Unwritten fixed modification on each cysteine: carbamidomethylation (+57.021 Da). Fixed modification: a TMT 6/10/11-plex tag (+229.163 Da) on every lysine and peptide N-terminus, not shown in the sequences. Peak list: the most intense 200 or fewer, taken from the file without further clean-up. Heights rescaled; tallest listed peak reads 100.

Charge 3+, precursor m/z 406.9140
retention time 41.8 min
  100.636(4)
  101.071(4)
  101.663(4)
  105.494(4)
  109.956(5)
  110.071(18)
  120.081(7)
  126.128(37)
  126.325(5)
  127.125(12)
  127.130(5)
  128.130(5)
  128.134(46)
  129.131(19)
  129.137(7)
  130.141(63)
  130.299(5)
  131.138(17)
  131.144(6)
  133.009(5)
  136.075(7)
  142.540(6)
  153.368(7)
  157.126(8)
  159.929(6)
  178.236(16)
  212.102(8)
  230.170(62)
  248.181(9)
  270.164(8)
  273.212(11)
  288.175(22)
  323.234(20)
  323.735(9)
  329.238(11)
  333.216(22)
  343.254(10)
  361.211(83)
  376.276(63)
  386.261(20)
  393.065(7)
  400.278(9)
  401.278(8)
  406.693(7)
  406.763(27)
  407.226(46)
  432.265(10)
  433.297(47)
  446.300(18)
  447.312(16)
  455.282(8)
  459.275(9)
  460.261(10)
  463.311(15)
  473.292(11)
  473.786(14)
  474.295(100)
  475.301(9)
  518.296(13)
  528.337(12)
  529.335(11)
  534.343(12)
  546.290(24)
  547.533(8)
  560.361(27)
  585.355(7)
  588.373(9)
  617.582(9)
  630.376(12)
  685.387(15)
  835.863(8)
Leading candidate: MLPNTGK
How sure: fairly confident
PTMs: only the fixed ones | Mass error: -0.5 ppm | Explained intensity: 55% | Stretches of unproven order: P3-N4
Interpreted peaks: 376.276 -> y1 +K, 433.297 -> y2 +G, 534.343 -> y3 +T, 361.211 -> b1 +M, 474.295 -> b2 +L, 685.387 -> b4 +PN, 630.376 -> y4-H2O, 333.216 -> a1, 446.300 -> a2, 212.102 -> int. PN, 230.170 -> whole tag, 126.128 -> reporter, 127.125 -> reporter, 127.130 -> reporter, 128.130 -> reporter, 128.134 -> reporter, 129.131 -> reporter, 129.137 -> reporter, 130.141 -> reporter, 131.138 -> reporter, 131.144 -> reporter, 475.301 -> b2 13C

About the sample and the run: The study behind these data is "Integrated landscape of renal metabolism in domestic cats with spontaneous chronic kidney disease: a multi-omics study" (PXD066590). Organism(s): Felis catus. The sample: material: kidney medulla. The digestion used trypsin. Recorded on Orbitrap Fusion Lumos.